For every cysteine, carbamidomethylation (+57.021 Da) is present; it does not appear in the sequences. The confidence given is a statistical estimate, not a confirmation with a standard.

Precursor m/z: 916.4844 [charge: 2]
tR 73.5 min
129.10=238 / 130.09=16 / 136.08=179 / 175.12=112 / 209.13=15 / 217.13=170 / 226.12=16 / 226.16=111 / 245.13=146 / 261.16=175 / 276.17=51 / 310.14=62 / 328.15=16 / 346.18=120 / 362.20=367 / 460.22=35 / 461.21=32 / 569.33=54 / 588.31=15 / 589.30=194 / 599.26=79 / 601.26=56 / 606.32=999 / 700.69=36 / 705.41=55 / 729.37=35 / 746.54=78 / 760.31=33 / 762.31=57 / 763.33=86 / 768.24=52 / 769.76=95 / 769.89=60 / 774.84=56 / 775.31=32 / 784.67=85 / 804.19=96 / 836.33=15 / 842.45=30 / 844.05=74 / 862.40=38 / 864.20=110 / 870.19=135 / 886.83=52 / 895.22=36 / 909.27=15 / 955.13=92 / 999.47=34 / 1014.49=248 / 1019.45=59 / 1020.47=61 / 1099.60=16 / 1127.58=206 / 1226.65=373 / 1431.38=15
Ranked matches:
1. KPTELCLGDLVPFTNK | 99%
Elemental formula: C82H134N20O25S; Monoisotopic mass: 1830.9550 Da; Intensity explained: 64%; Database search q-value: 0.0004; Organism: Arabidopsis thaliana; Precursor neutral mass: 1830.954 Da; Residues the ladder does not order: K1-P2, T3-L5, G8-D9, P12-F13, N15-K16
Peaks accounted for: 606.32 (y5), 1226.65 (b11), 362.20 (y3), 1014.49 (b9), 129.10 (y1-H2O), 1127.58 (b10), 589.30 (y5-NH3), 261.16 (y2), 217.13 (internal-PF-CO), 245.13 (internal-PF), 346.18 (internal-PFT), 226.16 (b2), 310.14 (internal-PTE-H2O), 601.26 (internal-PTELC), 569.33 (b5), 729.37 (b6), 842.45 (b7), 328.15 (internal-PTE), 130.09 (y1-NH3), 588.31 (y5-H2O), 209.13 (b2-NH3)

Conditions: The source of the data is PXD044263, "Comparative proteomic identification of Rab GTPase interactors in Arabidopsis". Organism: Arabidopsis thaliana. Recorded for this sample: strain: Col-0; material: roots; treatment: naphthyl acetic acid; dose: 5 µM; time: 3 days after treatment (17 days growth); medium: 0.3x Murashige and Skoog, 1% sucrose, liquid; extract: anti-GFP co-immunoprecipitation of crosslinked microsomes. Enzyme used for proteolysis: trypsin. What were the spectra measured on? Q Exactive.